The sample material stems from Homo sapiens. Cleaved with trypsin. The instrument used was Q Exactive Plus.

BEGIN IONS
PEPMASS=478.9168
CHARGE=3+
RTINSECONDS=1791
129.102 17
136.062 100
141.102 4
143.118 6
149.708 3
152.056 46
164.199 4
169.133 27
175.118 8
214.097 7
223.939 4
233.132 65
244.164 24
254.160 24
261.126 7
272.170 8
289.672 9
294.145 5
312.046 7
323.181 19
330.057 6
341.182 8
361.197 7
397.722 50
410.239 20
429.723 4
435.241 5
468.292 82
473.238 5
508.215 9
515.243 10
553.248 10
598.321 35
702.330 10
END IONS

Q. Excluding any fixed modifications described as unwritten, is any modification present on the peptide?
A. Reportable modification: yes; phosphorylation on S3.

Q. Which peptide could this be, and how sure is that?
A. RPS[Phospho]PLAHQPVPR
Conf.: 0.99
Also possible: none in contention

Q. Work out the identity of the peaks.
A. y1 = 175.118 | y2 = 272.170 | y4 = 468.292 | b2 = 254.160 | b6 = 702.330 | b3-H3PO4 = 323.181 | b8-H3PO4 2+ = 435.241 | p-NH3 3+ = 473.238

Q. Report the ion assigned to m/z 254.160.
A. The ion at m/z 254.160 is b2, corresponding to the first 2 residues (RP), charge 1+.

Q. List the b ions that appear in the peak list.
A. b2 and b6.